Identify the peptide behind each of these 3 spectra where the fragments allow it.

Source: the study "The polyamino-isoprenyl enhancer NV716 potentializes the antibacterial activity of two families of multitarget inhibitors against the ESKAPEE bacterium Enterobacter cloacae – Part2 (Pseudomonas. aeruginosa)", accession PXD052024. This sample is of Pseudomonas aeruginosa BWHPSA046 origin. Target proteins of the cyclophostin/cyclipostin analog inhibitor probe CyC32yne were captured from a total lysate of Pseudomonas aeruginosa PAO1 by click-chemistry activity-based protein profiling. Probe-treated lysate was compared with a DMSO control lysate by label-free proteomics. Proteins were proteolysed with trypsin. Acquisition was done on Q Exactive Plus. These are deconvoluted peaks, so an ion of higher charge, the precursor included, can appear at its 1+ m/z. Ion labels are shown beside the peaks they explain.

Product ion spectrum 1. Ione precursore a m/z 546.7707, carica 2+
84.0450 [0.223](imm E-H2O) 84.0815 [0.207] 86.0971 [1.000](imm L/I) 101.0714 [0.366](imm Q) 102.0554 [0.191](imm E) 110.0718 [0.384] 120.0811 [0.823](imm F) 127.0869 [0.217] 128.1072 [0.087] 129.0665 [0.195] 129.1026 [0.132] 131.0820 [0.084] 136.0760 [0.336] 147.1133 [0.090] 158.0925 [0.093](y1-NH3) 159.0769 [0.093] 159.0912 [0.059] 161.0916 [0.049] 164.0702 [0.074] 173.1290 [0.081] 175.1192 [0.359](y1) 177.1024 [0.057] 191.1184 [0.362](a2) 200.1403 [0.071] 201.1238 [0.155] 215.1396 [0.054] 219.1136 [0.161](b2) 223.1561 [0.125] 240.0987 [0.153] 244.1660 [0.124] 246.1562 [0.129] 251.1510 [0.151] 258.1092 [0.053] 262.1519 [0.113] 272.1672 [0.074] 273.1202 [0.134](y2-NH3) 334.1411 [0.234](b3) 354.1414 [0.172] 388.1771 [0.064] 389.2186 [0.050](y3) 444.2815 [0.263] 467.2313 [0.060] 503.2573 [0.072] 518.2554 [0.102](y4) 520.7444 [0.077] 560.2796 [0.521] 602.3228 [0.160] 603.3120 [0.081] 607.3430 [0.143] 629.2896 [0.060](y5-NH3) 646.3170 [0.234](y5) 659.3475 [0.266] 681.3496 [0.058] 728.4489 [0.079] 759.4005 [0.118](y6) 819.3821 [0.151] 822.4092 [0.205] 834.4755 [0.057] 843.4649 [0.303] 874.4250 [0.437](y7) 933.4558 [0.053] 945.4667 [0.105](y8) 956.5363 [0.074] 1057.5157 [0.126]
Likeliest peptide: FADLQEVDR
Estimated probability: 99%
Runners-up: n/a

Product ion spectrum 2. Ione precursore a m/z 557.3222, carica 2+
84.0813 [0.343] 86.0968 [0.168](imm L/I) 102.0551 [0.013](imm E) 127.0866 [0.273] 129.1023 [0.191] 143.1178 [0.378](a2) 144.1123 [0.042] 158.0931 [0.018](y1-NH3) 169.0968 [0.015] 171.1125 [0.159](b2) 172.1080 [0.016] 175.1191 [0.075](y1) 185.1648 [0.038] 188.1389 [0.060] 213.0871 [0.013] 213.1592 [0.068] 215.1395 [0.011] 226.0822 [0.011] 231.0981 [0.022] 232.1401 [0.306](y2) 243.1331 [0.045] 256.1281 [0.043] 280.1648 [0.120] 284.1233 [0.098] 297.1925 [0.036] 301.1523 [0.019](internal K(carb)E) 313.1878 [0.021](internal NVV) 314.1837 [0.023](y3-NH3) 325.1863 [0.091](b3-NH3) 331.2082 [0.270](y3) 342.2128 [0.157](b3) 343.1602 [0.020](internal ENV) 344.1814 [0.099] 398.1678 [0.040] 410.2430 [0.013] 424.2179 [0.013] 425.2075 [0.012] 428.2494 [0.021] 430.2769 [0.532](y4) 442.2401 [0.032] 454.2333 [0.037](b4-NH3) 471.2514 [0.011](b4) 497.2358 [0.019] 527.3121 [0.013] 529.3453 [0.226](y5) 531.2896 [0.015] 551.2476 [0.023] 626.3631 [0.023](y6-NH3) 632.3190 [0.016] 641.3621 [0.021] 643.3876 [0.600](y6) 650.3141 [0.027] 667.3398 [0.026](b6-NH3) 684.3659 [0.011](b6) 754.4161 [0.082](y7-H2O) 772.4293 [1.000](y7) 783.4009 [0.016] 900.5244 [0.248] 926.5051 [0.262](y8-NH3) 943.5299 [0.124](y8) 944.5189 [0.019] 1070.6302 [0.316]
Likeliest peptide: GLK(carb)ENVVVGR
Estimated probability: 90%
Runners-up: n/a

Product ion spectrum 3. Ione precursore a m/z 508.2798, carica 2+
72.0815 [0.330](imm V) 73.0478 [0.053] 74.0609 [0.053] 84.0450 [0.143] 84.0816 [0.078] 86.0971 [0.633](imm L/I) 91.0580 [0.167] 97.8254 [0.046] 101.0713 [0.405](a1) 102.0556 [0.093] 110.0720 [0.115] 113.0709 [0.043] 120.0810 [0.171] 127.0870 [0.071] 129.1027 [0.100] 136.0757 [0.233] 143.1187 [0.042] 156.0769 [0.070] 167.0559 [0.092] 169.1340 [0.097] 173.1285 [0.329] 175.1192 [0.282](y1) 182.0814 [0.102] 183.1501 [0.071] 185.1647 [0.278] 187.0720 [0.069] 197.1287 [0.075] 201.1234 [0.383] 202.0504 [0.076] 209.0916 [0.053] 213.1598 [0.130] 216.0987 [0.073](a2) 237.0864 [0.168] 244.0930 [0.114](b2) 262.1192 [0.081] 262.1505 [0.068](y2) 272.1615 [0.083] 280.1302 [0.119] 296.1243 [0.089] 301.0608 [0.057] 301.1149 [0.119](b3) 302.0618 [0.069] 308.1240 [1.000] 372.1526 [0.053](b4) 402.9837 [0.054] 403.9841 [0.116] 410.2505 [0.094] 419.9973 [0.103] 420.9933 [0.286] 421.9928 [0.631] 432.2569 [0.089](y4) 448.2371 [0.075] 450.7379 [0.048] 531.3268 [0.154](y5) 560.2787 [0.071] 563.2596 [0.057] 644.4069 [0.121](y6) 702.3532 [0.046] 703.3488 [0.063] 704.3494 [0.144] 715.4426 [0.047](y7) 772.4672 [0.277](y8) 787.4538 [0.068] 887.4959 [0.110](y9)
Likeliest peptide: (cam)-ADGALVAVSR
Estimated probability: 70%
Runners-up: AD(cam)GALVAVSR, 15%
The peaks do not settle the modification site.